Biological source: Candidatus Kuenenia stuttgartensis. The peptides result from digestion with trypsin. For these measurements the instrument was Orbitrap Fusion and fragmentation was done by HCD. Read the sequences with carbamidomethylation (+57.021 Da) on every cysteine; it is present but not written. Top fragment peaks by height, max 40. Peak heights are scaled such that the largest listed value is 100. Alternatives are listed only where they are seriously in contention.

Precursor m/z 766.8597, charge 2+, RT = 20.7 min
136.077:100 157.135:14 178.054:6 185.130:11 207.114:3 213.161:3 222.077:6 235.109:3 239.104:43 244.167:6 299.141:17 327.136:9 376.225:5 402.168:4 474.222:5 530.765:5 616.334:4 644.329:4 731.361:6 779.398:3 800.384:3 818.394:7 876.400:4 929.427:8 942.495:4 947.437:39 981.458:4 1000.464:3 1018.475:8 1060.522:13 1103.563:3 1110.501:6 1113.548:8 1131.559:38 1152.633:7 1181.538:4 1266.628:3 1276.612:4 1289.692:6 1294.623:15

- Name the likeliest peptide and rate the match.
  AIESDKSSEIAYYG (prob. 0.99)

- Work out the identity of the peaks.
  m/z 136.077: Imm-Y
m/z 239.104: y2
m/z 947.437: b9
m/z 1131.559: b11
m/z 299.141: int YY-28
m/z 1294.623: b12
m/z 157.135: a2
m/z 1060.522: b10
m/z 185.130: b2
m/z 327.136: int YY
m/z 929.427: b9-18
m/z 1113.548: b11-18
m/z 818.394: b8
m/z 731.361: b7
m/z 474.222: b9^2
m/z 530.765: b10^2
m/z 616.334: a6
m/z 402.168: y3
m/z 1276.612: b12-18
m/z 644.329: b6
m/z 1103.563: a11
m/z 1000.464: y9-17
m/z 207.114: int AY-28
m/z 800.384: b8-18
m/z 1266.628: a12
m/z 235.109: int AY

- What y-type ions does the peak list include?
  y2 and y3.

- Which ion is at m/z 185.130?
  m/z 185.130 = b2; the first 2 residues (AI), charge 1+.